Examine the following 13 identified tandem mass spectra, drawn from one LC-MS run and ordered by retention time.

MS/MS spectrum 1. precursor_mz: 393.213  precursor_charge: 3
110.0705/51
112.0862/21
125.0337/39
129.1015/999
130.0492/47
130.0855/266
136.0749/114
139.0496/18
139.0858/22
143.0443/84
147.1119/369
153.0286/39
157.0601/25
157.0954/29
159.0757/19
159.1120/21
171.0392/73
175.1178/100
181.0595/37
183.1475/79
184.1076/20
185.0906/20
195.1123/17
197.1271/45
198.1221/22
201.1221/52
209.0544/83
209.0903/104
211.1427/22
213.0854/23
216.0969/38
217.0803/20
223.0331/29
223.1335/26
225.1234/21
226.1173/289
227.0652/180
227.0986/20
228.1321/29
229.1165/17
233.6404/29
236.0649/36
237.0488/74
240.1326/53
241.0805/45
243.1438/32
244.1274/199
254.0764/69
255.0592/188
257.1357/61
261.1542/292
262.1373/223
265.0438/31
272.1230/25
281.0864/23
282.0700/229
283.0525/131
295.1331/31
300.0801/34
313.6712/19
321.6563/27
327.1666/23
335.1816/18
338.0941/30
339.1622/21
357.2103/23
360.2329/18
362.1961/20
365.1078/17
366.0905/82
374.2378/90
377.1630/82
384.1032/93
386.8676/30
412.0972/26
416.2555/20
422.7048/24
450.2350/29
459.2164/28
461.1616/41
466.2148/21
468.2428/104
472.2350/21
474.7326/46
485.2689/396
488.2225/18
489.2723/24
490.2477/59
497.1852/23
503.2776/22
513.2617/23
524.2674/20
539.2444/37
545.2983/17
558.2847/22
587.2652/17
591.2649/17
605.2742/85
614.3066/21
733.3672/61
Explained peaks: y1-H2O 129.10; y1-NH3 130.09; y1 147.11; b2-NH3 211.14; y2-H2O 244.13; y2 262.14; b6-NH3^2 335.18; internal KDI 357.21; y3 377.16; precursor-NH3^3 386.87; y7-NH3^2 422.70; internal SQKD 459.22; y8-NH3^2 466.21; y4-H2O 472.24; y8^2 474.73; internal QKDI 485.27; y4 490.25; y9^2 524.27; y5-H2O 587.27; y5 605.27; y6 733.37
Proposed peptides:
  KVSQKDIDDK selected as M+2 99%
Residues whose order the peaks leave open: S3-Q4

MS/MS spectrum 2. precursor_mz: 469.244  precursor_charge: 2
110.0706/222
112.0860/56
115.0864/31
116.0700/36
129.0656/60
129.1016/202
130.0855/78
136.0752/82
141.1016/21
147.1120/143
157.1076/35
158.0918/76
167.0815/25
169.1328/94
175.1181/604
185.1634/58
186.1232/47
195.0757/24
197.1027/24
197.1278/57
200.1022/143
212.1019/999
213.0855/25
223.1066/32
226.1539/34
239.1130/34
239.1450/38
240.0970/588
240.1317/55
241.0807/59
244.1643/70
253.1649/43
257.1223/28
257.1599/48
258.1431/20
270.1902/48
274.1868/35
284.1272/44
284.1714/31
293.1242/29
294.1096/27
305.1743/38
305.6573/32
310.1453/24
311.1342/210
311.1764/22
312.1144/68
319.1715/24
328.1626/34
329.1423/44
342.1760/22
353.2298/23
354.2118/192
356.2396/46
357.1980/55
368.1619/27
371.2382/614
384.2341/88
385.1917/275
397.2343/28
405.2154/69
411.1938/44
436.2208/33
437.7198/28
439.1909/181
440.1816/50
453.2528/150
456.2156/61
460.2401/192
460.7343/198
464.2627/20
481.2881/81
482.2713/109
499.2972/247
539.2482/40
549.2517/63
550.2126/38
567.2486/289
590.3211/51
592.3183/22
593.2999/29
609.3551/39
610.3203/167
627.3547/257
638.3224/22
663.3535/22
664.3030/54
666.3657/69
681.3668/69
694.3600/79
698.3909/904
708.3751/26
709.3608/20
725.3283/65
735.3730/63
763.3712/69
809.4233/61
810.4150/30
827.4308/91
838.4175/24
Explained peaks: immonium R-NH3 112.09; y1-H2O 157.11; y1-NH3 158.09; internal PV-CO 169.13; y1 175.12; internal PV 197.13; internal AQ 200.10; a2 212.10; b2 240.10; internal QQ 257.12; y2-NH3 257.16; y2 274.19; b3-H2O 293.12; b3-NH3 294.11; b3 311.13; internal AQQ 328.16; y3-H2O 353.23; y3-NH3 354.21; y3 371.24; y7^2 405.22; a4 411.19; b4 439.19; precursor-H2O^2 460.24; precursor-NH3^2 460.73; y4-H2O 481.29; y4-NH3 482.27; y4 499.30; b5 567.25; y5 627.35; b6 664.30; y6-NH3 681.37; y6 698.39; a7 735.37; b7 763.37; y7 809.42
Proposed peptides:
  QE[Dehydrated]AQQPVR 85%
Residues whose order the peaks leave open: none

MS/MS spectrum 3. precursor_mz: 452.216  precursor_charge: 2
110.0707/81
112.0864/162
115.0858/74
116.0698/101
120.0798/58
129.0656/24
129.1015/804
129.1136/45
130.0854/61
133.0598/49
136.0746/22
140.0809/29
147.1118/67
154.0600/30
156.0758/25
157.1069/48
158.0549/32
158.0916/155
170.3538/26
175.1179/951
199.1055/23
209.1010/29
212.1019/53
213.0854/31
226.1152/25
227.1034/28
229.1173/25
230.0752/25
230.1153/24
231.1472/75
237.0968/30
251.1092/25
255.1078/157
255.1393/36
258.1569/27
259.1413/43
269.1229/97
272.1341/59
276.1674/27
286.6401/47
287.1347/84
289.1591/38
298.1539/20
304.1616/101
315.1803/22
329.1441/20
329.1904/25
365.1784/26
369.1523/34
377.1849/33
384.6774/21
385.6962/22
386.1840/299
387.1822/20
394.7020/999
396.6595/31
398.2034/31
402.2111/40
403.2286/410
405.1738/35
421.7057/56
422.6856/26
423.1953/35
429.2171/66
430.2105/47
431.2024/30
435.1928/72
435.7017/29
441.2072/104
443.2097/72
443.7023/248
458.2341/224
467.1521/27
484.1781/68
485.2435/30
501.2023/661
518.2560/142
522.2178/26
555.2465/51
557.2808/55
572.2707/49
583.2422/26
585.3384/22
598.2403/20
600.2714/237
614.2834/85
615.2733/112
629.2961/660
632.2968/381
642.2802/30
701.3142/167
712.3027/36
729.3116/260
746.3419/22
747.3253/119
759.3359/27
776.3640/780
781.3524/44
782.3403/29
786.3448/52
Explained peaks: immonium R-NH3 112.09; immonium R 129.11; y1-H2O 157.11; y1-NH3 158.09; y1 175.12; internal VE 229.12; internal ND 230.08; b4^2 251.11; b2-NH3 255.11; b2 272.13; y2-NH3 287.13; y2 304.16; internal NDV 329.14; b3-NH3 369.15; y6-H2O^2 385.70; y6^2 394.70; y3 403.23; precursor-H2O^2 443.21; precursor-NH3^2 443.70; b4-NH3 484.18; internal RNDV 485.24; b4 501.20; y4 518.26; b5-NH3 583.24; b5 600.27; y5-H2O 614.28; y5-NH3 615.27; y5 632.30; a6 701.31; b6 729.31
Proposed peptides:
  DRNDVER 99%
Residues whose order the peaks leave open: none

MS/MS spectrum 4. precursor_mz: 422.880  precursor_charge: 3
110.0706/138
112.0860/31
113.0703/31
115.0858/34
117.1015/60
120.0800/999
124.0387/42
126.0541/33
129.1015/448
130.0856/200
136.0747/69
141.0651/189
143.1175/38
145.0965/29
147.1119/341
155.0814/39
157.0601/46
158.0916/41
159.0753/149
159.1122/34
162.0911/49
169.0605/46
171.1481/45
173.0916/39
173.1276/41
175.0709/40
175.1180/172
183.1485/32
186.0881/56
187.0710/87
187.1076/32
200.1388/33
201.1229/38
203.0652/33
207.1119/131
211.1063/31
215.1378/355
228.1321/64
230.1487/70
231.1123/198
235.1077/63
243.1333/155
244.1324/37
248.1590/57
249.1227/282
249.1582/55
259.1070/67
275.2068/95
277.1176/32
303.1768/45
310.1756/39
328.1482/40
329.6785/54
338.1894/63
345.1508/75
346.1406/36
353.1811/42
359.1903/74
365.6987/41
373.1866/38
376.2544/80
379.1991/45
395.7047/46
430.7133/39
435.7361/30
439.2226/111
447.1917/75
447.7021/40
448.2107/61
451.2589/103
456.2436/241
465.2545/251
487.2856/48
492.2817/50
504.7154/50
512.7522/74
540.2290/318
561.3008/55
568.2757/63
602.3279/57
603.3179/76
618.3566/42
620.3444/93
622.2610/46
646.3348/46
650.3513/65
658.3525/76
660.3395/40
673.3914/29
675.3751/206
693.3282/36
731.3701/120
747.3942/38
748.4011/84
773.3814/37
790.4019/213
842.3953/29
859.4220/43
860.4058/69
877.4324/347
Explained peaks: immonium F 120.08; y1-H2O 129.10; y1-NH3 130.09; y1 147.11; a2 215.14; b2 243.13; y2 275.21; y6-NH3^2 329.68; y6^2 338.19; y3 376.25; y7^2 395.70; y8^2 439.22; y4-NH3 487.29; y9^2 512.75; y10-H2O^2 568.28; y5 618.36; y6-NH3 658.35; y6 675.38; y7-NH3 773.38; y7 790.40; y8-H2O 859.42; y8-NH3 860.41; y8 877.43
Proposed peptides:
  IEFSN[Deamidated]GNQTKK 99%
Residues whose order the peaks leave open: I1-E2, N7-Q8

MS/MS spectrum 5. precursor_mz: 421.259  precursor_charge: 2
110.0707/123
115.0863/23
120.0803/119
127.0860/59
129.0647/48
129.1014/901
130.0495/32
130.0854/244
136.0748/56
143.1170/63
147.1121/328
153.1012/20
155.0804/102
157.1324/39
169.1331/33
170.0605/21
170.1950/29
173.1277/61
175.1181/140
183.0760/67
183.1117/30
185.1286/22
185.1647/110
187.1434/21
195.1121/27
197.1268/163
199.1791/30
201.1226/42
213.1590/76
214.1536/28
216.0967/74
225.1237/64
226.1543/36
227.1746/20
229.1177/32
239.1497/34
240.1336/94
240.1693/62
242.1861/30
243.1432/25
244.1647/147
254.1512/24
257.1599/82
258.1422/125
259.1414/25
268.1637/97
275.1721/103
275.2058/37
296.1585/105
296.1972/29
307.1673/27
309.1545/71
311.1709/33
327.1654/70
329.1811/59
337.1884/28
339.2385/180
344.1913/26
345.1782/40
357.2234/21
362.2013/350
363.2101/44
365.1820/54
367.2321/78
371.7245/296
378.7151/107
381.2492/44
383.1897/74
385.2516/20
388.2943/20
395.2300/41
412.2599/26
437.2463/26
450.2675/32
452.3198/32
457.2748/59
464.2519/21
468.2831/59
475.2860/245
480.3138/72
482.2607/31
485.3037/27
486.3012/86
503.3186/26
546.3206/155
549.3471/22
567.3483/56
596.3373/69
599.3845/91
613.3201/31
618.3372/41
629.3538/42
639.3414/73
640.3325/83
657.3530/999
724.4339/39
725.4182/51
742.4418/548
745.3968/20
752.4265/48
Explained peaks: y1-H2O 129.10; y1-NH3 130.09; y1 147.11; a2 185.16; b2 213.16; y2-H2O 257.16; y2-NH3 258.14; internal LT[Dehydrated]A 268.16; y2 275.17; b3 296.20; internal LSQ-H2O 311.17; internal LSQ 329.18; a4 339.24; y3-H2O 344.19; y3-NH3 345.18; y3 362.20; y7-NH3^2 363.21; b4 367.23; y7^2 371.72; internal LT[Dehydrated]AL 381.25; a5 452.32; y4-H2O 457.27; y4 475.29; b5 480.31; y5 546.32; b6 567.35; y6 629.35; y7-H2O 724.43; y7-NH3 725.42; y7 742.44
Proposed peptides:
  VLT[Dehydrated]ALSQK 90%
Residues whose order the peaks leave open: none

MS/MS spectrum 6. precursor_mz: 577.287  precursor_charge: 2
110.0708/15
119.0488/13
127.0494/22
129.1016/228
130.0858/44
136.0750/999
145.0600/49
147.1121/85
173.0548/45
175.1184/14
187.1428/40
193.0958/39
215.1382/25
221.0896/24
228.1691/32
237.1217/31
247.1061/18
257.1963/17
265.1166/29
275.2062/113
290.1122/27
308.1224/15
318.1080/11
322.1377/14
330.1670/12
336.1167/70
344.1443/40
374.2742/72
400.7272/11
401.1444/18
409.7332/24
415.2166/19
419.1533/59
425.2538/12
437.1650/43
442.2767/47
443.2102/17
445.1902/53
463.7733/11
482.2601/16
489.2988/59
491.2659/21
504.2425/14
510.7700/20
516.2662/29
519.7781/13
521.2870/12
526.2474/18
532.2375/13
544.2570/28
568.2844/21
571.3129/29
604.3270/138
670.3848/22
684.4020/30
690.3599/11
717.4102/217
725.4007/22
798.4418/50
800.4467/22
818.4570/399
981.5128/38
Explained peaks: y1-H2O 129.10; y1-NH3 130.09; immonium Y 136.08; a2 145.06; y1 147.11; b2 173.05; internal TL-CO 187.14; internal GY-CO 193.10; internal TL 215.14; internal GY 221.09; internal VK 228.17; internal YT-CO 237.12; internal YT-H2O 247.11; y2-H2O 257.20; internal YT 265.12; y2 275.21; a3 308.12; b3-H2O 318.11; internal GYT 322.14; internal TLD 330.17; b3 336.12; internal LDD 344.14; y3 374.27; y7-H2O^2 400.73; y7^2 409.73; b4-H2O 419.15; b4 437.17; internal LDDV 443.21; internal TLDD 445.19; y8-H2O^2 482.26; y4 489.30; y8^2 491.27; y9-H2O^2 510.77; y9^2 519.78; b5-H2O 532.24; precursor-H2O^2 568.28; y5 604.33; y6 717.41; y7-H2O 800.45; y7 818.46; y8 981.51
Proposed peptides:
  N[Deamidated]GYTLDDVKK 99%
Residues whose order the peaks leave open: none

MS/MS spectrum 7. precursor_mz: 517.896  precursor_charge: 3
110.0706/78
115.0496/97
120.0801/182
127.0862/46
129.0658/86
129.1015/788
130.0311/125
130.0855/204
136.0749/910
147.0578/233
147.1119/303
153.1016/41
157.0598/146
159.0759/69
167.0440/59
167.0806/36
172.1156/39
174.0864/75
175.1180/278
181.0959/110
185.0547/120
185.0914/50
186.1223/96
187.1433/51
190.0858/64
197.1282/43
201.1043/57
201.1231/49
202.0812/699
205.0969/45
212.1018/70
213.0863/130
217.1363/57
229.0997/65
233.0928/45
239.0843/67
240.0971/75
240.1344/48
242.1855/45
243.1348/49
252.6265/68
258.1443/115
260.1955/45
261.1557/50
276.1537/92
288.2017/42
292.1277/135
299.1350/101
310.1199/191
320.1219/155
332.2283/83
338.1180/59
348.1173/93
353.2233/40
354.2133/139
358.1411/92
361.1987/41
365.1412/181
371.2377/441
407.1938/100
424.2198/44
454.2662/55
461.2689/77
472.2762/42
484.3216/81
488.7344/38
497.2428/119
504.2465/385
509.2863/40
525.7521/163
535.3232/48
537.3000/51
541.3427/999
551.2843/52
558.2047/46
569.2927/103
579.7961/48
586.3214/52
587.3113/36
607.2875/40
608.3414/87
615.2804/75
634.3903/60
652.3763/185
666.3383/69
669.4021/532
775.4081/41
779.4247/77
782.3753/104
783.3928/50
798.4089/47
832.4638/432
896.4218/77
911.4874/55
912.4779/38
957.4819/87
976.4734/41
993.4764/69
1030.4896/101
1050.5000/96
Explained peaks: immonium F 120.08; y1-H2O 129.10; y1-NH3 130.09; immonium Y 136.07; a1 147.06; y1 147.11; a2 310.12; y3 332.23; b2 338.12; y4 461.27; y8-NH3^2 488.73; y8^2 497.24; y9^2 525.75; b4 558.20; y10^2 607.29; y5 608.34; y6 782.38; y7 896.42; y8 993.48; y9 1050.50
Proposed peptides:
  C[+71.0371]YYGPNC[+71.0371]FEGKK selected as M+1 90%

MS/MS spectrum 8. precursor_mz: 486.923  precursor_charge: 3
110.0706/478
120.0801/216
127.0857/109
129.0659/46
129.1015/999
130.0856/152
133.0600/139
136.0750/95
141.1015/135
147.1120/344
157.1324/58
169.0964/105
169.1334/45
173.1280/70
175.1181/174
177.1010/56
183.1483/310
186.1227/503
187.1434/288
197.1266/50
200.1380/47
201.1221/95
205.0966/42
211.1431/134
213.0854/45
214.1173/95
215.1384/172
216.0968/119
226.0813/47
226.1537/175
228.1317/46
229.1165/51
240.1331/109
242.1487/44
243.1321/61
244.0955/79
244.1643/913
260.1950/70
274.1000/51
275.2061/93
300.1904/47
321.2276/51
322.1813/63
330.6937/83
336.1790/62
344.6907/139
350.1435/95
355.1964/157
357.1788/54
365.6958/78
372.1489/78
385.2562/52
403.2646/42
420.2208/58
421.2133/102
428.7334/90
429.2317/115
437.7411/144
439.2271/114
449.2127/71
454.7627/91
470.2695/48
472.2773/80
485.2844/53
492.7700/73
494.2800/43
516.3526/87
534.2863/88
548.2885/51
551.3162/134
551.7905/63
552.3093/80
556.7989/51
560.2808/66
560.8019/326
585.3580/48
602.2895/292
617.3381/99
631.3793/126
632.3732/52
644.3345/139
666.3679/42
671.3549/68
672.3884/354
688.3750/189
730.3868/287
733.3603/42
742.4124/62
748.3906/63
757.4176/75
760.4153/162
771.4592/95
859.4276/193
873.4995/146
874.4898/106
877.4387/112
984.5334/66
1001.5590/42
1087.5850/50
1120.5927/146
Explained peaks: y1-H2O 129.10; y1-NH3 130.09; y1 147.11; a2 186.12; b2 214.12; y2 275.21; y3-H2O 385.26; y3 403.26; y8-NH3^2 492.77; y4 516.35; y9-H2O^2 556.80; y5 631.38; y6-H2O 742.41; y6 760.42; y7 873.50; y8-NH3 984.53; y8 1001.56
Proposed peptides:
  NVNEQLEDLQKK selected as M+1 99%
Residues whose order the peaks leave open: N1-V2, N3-E4

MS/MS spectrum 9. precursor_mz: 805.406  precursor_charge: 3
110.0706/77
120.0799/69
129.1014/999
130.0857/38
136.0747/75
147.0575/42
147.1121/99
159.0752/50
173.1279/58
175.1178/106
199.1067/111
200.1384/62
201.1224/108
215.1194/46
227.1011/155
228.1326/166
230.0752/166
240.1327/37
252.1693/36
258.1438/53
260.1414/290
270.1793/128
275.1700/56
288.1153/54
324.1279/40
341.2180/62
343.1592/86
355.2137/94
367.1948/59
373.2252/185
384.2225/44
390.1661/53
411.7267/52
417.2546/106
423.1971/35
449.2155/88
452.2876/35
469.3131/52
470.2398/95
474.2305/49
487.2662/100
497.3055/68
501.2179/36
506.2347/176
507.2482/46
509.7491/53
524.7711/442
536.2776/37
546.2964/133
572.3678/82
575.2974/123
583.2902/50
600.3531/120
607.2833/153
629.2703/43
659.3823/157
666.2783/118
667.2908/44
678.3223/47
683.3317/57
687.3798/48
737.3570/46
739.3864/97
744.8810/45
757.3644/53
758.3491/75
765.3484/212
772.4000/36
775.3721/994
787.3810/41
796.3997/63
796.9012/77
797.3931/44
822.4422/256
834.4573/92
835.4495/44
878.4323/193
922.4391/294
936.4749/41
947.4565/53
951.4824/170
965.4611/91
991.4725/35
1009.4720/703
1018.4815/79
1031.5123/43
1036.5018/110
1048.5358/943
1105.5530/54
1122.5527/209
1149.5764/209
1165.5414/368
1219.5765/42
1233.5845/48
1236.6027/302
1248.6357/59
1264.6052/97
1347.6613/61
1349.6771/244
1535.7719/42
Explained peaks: immonium H 110.07; immonium Y 136.07; y1 175.12; b2 230.08; internal SAE 288.12; internal ADH 324.13; b3 343.16; internal PEY 390.17; y6^2 411.73; y3 417.25; internal ADHV 423.20; b9-H2O^2 474.23; b10-H2O^2 509.75; y8^2 524.77; y4 546.30; y9^2 575.30; y5 659.38; b6 666.28; b13^2 683.33; a7 737.36; b7 765.35; b15-H2O^2 787.38; y6 822.44; b8 878.43; b9-H2O 947.46; y7 951.48; b9 965.46; b10-H2O 1018.48; y8-NH3 1031.51; b10 1036.50; y8 1048.54; y9 1149.58; b11 1165.54; b12 1264.61; y13 1535.77
Proposed peptides:
  NDIADHVISAEVTPEYIEKNR selected as M+1 90%
Residues whose order the peaks leave open: N1-D2, A4-H6, K19-N20

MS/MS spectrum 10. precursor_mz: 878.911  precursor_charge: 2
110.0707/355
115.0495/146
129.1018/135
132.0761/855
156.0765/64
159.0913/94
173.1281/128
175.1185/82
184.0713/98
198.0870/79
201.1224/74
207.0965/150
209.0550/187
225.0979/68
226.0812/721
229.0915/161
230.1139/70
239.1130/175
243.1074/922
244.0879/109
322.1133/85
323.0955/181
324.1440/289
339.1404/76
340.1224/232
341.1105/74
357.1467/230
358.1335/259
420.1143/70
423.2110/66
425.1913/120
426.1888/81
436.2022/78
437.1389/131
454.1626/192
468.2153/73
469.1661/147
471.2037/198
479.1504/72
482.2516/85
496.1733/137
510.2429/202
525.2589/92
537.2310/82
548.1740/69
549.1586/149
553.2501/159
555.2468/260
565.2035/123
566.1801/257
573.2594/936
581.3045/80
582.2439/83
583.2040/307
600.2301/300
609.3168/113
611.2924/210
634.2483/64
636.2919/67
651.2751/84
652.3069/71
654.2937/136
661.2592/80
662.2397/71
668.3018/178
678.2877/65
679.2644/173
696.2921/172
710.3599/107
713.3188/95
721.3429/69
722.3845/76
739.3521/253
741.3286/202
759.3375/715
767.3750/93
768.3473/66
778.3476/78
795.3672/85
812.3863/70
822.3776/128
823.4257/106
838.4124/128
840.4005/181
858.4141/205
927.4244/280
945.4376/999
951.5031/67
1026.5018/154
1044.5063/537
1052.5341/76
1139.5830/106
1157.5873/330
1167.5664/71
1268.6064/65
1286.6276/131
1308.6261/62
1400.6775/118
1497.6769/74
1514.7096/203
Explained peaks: immonium H 110.07; immonium W 159.09; y2 207.10; b2-H2O 225.10; b2-NH3 226.08; internal NN 229.09; internal TGA 230.11; internal HT 239.11; b2 243.11; internal WH 324.14; b3-H2O 339.14; b3-NH3 340.12; b3 357.15; internal NNE 358.13; internal VWH 423.21; internal WHT 425.19; y5 436.20; b4-NH3 454.16; internal SVWH 510.24; y6-H2O 555.25; y6 573.26; b5-NH3 583.20; b5 600.23; b11-H2O^2 652.31; b6-NH3 696.29; b6 713.32; y7-H2O 741.33; y7 759.34; b7-NH3 795.37; b7 812.39; y8-H2O 840.40; y8 858.41; y9-H2O 927.42; y9 945.44; y10-H2O 1026.50; y10 1044.51; y11-H2O 1139.58; y11 1157.59; y12 1286.63; y13 1400.68; y14-NH3 1497.68; y14 1514.71
Proposed peptides:
  NQNNELVSVWHTGATS 99%
Residues whose order the peaks leave open: N1-Q2, T12-A14, T15-S16

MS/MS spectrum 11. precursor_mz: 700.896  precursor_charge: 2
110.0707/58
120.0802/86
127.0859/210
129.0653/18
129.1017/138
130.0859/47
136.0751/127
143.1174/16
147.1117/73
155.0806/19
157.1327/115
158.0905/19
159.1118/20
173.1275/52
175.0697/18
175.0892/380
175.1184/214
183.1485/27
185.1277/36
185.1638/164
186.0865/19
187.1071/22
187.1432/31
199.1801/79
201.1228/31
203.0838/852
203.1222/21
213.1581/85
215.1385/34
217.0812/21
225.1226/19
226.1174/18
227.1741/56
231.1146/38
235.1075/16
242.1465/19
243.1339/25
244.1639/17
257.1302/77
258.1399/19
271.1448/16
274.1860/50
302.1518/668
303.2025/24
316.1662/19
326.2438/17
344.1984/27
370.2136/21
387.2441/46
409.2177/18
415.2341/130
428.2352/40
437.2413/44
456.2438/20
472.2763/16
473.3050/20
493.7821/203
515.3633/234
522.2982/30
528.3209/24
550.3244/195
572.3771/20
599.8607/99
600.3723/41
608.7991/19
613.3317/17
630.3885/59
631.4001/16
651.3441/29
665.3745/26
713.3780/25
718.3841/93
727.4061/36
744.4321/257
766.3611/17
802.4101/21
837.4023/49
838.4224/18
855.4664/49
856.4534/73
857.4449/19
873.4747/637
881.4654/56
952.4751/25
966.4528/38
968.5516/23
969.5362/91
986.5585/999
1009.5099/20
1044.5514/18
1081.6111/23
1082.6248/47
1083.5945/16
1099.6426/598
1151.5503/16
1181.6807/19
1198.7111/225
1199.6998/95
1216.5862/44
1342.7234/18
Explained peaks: y1-NH3 158.09; a2 175.09; y1 175.12; internal VI-CO 185.16; internal IL-CO 199.18; b2 203.08; internal MV-CO 203.12; internal VI 213.16; internal LE-CO 215.14; internal LE-H2O 225.12; internal IL 227.17; internal MV 231.11; internal LE 243.13; y2 274.19; b3 302.15; internal VIL 326.24; internal MVI 344.20; b4 415.23; y7-H2O^2 428.24; y7^2 437.24; y8^2 493.78; y4 515.36; b5 528.32; y9^2 550.32; y10^2 599.86; y5 630.39; y11^2 665.37; y6-NH3 727.41; y6 744.43; y7-H2O 855.47; y7-NH3 856.45; y7 873.47; y8-H2O 968.55; y8-NH3 969.54; y8 986.56; y9-NH3 1082.62; y9 1099.64; y10-NH3 1181.68; y10 1198.71
Proposed peptides:
  AMVILENDKLVR 99%
Residues whose order the peaks leave open: K9-L10

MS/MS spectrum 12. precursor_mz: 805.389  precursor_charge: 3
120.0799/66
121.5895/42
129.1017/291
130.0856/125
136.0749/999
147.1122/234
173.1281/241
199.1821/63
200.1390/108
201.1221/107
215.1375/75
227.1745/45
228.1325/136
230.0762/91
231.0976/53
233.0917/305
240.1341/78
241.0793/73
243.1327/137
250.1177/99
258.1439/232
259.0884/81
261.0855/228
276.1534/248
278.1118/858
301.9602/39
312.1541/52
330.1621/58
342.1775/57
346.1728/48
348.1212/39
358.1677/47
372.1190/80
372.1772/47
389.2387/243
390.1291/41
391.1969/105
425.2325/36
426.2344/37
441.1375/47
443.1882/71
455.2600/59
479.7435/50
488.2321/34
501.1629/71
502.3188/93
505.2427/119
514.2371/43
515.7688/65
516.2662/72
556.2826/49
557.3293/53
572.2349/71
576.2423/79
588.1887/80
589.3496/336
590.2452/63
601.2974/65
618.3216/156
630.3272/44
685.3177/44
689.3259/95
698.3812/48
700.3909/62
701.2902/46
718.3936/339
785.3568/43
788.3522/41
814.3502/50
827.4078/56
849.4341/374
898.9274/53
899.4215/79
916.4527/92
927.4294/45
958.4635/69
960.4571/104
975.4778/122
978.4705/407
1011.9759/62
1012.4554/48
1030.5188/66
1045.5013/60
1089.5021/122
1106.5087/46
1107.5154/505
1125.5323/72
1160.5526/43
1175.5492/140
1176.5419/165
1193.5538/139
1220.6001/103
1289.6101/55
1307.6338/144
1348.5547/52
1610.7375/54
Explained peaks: y1-H2O 129.10; y1-NH3 130.09; immonium Y 136.07; y1 147.11; internal SI-CO 173.13; internal NI-CO 200.14; internal SI 201.12; internal IE-CO 215.14; internal LI 227.17; internal NI 228.13; internal ND 230.08; internal EE-CO 231.10; internal EE-H2O 241.08; internal IE 243.13; a2 250.12; y2-H2O 258.14; internal EE 259.09; b2-NH3 261.09; y2 276.15; b2 278.11; internal SIE-H2O 312.15; internal SIE 330.16; internal NIN 342.18; internal MES 348.12; internal KND 358.17; internal EEM-H2O 372.12; internal IEE 372.18; y3 389.24; internal EEM 390.13; b3 391.20; internal NINL 455.26; y4 502.32; b4 505.24; y5 589.35; b5-NH3 601.30; b5 618.32; y6-H2O 700.39; y6 718.39; y7 849.43; b8-NH3 958.46; y8-H2O 960.46; b8 975.48; y8 978.47; y17^2 1011.98; b9-NH3 1089.50; b9 1106.51; y9 1107.52; y19^2 1125.53; b10-H2O 1175.55; b10-NH3 1176.54; b10 1193.55; y10 1220.60; b11-NH3 1289.61; y11 1307.63
Proposed peptides:
  YNINLKNDMSIEEMESLIEK selected as M+1 99%
Residues whose order the peaks leave open: K6-D8

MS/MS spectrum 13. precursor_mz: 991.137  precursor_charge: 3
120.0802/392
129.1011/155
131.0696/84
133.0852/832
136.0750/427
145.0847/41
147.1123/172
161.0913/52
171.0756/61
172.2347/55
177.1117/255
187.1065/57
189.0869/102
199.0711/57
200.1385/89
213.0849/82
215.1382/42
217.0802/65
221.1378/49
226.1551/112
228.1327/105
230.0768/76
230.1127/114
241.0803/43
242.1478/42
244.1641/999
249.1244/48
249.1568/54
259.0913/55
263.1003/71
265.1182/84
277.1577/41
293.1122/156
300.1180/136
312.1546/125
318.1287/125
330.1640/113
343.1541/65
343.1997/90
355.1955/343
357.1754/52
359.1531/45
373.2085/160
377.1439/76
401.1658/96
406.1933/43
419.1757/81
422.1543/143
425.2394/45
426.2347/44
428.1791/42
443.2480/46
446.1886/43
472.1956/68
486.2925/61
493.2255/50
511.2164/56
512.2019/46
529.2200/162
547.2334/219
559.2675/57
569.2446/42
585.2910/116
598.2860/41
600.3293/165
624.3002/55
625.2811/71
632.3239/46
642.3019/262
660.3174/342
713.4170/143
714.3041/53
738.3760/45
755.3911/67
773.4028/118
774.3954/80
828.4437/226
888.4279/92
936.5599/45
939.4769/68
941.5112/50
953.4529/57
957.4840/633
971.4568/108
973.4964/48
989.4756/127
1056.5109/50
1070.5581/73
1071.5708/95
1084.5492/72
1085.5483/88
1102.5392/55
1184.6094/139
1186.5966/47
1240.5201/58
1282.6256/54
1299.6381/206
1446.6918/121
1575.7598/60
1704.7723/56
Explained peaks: immonium F 120.08; y1-H2O 129.10; immonium Y 136.08; y1 147.11; a2 161.09; b2-H2O 171.08; y3^2 187.11; b2 189.09; internal SE-H2O 199.07; internal NI-CO 200.14; internal TL 215.14; internal SE 217.08; y2-H2O 226.16; internal NI 228.13; internal DN 230.08; internal TQ 230.11; internal EE-H2O 241.08; internal QI 242.15; y2 244.16; internal EE 259.09; internal FD 263.10; internal YE-CO 265.12; internal YE 293.11; b3-H2O 300.12; internal IDT-H2O 312.15; b3 318.13; internal IDT 330.16; y3-H2O 355.20; internal NIE 357.18; internal ETQ 359.15; y3 373.21; internal FDN 377.14; b4-H2O 401.17; internal LYE 406.19; b4 419.18; internal YEE 422.15; internal IIDT 443.25; internal SETQ 446.19; y4 486.29; internal DTLY 493.23; b5-H2O 529.22; b5 547.23; y5 600.33; a6 632.32; b6-H2O 642.30; b6 660.32; y6 713.42; b7-H2O 755.39; b7 773.40; y7 828.44; b8 888.43; y8-H2O 939.48; y8 957.48; b9-H2O 971.46; b9 989.48; y9 1070.56; y9 13C 1071.57; b10-H2O 1084.55; b10-H2O 13C 1085.55; y10 1184.61; y11-NH3 1282.63; y11 1299.64; y12 1446.69; y13 1575.76; y14 1704.77
Proposed peptides:
  TSETQIIDTLYEEFDNIEDLNLEPK selected as M+2 99%
Residues whose order the peaks leave open: T1-S2, L10-Y11

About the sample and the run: Digestion protease: trypsin. Precursors were fragmented using HCD; instrument: Orbitrap Exploris 480.